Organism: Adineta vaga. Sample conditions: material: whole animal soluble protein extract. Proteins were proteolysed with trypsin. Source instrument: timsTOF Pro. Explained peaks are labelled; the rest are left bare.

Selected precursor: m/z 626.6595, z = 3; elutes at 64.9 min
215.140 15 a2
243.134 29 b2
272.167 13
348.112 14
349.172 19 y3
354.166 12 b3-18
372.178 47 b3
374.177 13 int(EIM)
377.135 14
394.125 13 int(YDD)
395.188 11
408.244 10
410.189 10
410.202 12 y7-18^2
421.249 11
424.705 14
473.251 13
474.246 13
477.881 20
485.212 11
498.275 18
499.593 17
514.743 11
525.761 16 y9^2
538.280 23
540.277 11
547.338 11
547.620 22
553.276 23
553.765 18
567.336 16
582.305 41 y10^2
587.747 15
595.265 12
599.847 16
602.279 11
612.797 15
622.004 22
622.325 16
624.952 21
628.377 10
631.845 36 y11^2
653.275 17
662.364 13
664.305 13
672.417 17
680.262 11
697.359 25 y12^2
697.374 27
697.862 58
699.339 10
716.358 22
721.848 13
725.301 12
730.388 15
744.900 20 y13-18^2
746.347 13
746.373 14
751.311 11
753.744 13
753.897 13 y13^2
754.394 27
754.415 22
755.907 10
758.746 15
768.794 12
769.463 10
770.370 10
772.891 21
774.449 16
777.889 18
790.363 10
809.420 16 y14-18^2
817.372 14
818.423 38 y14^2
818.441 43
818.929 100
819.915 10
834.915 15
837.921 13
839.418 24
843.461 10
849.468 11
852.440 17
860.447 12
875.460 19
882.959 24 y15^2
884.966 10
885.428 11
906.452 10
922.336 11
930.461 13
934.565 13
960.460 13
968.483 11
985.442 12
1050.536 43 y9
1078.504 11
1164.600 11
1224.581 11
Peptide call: IEEIMVIGRPLYDDSK 0.99
Modifications: none; Monoisotopic mass: 1876.9605 Da; Cleavages seen: 8 of 15; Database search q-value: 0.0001; Neutral mass: 1876.957 Da